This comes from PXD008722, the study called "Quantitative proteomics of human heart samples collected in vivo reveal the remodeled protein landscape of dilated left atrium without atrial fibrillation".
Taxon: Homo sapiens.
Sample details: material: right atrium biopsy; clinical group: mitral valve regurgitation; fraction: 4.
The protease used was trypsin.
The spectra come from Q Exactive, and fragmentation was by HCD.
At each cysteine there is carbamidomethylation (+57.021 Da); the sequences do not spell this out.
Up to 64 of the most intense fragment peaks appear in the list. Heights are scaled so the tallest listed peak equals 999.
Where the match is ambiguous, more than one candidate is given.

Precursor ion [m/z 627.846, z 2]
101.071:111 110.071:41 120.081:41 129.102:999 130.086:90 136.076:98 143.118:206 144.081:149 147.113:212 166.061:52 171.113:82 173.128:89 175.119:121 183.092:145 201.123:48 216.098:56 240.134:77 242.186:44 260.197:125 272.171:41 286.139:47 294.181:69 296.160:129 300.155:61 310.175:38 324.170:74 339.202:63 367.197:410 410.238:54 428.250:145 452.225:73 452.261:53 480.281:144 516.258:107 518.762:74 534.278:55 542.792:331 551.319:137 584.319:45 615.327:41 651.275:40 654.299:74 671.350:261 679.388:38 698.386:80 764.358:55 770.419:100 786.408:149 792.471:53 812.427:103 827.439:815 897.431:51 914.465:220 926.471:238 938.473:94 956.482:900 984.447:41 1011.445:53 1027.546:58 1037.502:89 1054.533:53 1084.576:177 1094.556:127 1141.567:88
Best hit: GLKEGVSYVFR, 99%
Modified residues: none; Molecular formula: C58H91N15O16; Share of listed intensity explained: 40%; Backbone bonds with an ion: 7 of 10; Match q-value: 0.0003; Taxon: Homo sapiens
Explained peaks: y8 at 956.482, y7 at 827.439, y9^2 at 542.792, y5 at 671.350, a2 at 143.118, y9 at 1084.576, b4 at 428.250, y1 at 175.119, y6 at 770.419, immonium Y at 136.076, y8-H2O at 938.473, b2 at 171.113, y9-NH3^2 at 534.278, b4-H2O at 410.238, int. EGV at 286.139, y4 at 584.319, immonium F at 120.081